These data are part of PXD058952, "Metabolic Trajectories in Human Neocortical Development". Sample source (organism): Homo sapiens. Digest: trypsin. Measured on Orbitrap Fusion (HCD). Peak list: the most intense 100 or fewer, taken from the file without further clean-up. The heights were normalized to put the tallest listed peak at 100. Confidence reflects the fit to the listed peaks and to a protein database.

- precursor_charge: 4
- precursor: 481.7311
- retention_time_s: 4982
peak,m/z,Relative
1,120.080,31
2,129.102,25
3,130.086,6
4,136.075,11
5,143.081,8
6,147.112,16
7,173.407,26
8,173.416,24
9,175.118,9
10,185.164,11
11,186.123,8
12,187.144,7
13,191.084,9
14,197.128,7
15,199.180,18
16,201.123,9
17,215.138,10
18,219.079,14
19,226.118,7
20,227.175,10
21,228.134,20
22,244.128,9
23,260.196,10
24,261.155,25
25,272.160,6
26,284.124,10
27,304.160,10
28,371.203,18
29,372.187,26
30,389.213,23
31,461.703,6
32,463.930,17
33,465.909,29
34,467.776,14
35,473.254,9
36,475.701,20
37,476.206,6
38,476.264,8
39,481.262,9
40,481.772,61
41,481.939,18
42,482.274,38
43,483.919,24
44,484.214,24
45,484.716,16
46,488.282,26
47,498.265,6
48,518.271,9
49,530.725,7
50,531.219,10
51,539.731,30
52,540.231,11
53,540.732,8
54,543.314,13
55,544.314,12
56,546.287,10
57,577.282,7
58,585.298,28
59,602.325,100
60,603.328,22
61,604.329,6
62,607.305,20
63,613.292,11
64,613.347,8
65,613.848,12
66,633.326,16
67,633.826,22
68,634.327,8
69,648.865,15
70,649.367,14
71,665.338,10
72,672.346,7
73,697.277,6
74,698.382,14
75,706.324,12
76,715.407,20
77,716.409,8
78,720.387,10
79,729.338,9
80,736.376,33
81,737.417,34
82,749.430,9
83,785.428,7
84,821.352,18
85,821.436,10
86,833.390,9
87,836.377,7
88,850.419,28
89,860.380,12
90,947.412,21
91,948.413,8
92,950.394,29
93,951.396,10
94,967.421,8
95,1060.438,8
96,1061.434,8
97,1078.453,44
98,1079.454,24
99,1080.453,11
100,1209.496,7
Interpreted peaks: 147.11 is y1 +K | 261.16 is y2 +N | 389.21 is y3 +Q | 488.28 is y4 +V | 602.33 is y5 +N | 715.41 is y6 +L | 219.08 is b2 +MS | 706.32 is b6 | 821.35 is b7 +D | 950.39 is b8 +E | 475.70 is b8++ | 1078.45 is b9 +Q | 539.73 is b9++ | 1209.50 is b10 +M | 129.10 is y1-H2O | 130.09 is y1-NH3 | 244.13 is y2-NH3 | 371.20 is y3-H2O | 372.19 is y3-NH3 | 585.30 is y5-NH3 | 698.38 is y6-NH3 | 1060.44 is b9-H2O | 1061.43 is b9-NH3 | 530.73 is b9-H2O++ | 531.22 is b9-NH3++ | 191.08 is a2 | 476.21 is b8++ M+1 | 540.23 is b9++ M+1 | 540.73 is b9++ M+2 | 603.33 is y5 M+1 | 604.33 is y5 M+2 | 716.41 is y6 M+1 | 951.40 is b8 M+1 | 1079.45 is b9 M+1 | 1080.45 is b9 M+2
Possible peptides: {"MSMKEVDEQMLNVQNK": "99%"}
Mods: none | Monoisotopic mass: 1922.8900 Da | Intensity explained: 41% | Cleavages seen: 11 of 15 | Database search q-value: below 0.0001 | Neutral mass: 1922.895 Da